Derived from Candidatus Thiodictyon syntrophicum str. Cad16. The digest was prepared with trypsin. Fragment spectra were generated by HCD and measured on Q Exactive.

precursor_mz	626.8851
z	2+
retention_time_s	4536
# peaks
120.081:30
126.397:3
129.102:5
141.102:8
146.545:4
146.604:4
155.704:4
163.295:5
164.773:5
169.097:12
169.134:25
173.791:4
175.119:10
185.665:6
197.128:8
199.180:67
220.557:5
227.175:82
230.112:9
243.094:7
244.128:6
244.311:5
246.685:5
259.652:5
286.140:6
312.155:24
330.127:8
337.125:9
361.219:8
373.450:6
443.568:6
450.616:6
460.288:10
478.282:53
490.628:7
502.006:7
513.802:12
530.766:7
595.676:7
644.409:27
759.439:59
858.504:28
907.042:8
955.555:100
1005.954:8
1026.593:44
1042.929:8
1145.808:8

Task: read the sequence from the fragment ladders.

Neutral mass 1251.756 Da (precursor m/z 626.8851, 2+).

y fragments, read from the C-terminus, starting with one water and one proton (19.018):
y1 175.119: +156.101 = R
y3 361.219: +186.100 = a mass that would fit S + V
y4 460.288: +99.069 = V
y6 644.409: +184.121 = a mass that would fit A + L/I
y7 759.439: +115.030 = D
y8 858.504: +99.065 = V
y9 955.555: +97.051 = P
y10 1026.593: +71.038 = A
Intact peptide (MH+) less the final y ion: 226.17 = possibly L/I + L/I

From these steps alone: [gap 226.17]APVD[gap 184.121]V[gap 186.100]R.

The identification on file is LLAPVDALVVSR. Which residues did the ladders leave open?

226.17 Da is LL, whose residues add up to 226.168.
184.121 Da is AL, whose residues add up to 184.121.
186.100 Da is VS, whose residues add up to 186.100.
Calculated mass 1251.755 Da; observed 1251.756 Da.

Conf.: near certain, 99%
Labelled peaks: internal AP-CO (141.102); internal AP (169.097); internal PV-CO (169.134); y1 (175.119); internal PV (197.128); a2 (199.180); b2 (227.175); internal VDA (286.140); internal PVD (312.155); y3 (361.219); y4 (460.288); y9²⁺ (478.282); y10²⁺ (513.802); y6 (644.409); y7 (759.439); y8 (858.504); y9 (955.555); y10 (1026.593)